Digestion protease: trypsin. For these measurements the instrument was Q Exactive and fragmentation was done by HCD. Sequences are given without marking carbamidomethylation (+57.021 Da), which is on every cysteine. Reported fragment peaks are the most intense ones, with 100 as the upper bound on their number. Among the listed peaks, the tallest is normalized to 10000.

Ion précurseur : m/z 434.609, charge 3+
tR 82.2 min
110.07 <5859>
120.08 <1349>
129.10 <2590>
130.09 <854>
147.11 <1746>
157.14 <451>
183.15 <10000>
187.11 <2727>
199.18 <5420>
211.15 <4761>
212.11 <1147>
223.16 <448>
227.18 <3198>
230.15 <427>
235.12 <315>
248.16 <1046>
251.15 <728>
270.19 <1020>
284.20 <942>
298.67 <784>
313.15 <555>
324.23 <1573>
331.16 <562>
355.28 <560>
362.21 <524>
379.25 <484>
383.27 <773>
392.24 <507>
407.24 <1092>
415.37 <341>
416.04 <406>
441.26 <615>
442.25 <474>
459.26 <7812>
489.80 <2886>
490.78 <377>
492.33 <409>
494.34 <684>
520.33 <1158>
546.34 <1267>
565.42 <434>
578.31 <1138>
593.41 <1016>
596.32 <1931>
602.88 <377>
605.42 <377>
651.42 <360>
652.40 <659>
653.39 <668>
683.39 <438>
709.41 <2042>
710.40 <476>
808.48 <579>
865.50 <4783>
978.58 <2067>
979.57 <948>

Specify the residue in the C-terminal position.
K, that is, lysine.

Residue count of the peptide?
Residues: 12.

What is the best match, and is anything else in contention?
PLLLGVLHPNTK - 99%

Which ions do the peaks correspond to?
110.07 Imm-H, 129.10 y1-H2O, 130.09 y1-NH3, 147.11 y1, 183.15 a2, 199.18 int. LL-CO, 211.15 b2, 223.16 int. LH-CO, 227.18 int. LL, 230.15 y2-H2O, 248.16 y2, 251.15 int. LH, 270.19 int. LGV, 284.20 int. LLG, 298.67 y5^2, 313.15 int. PNT, 324.23 b3, 362.21 y3, 383.27 int. LLGV, 441.26 y4-H2O, 459.26 y4, 489.80 y9^2, 494.34 b5, 546.34 y10^2, 578.31 y5-H2O, 593.41 b6, 596.32 y5, 602.88 y11^2, 709.41 y6, 808.48 y7, 865.50 y8, 978.58 y9

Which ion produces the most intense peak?
The peak at m/z 183.15 belongs to a2, i.e. the first 2 residues (PL), charge 1+, minus CO.

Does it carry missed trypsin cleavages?
There are none.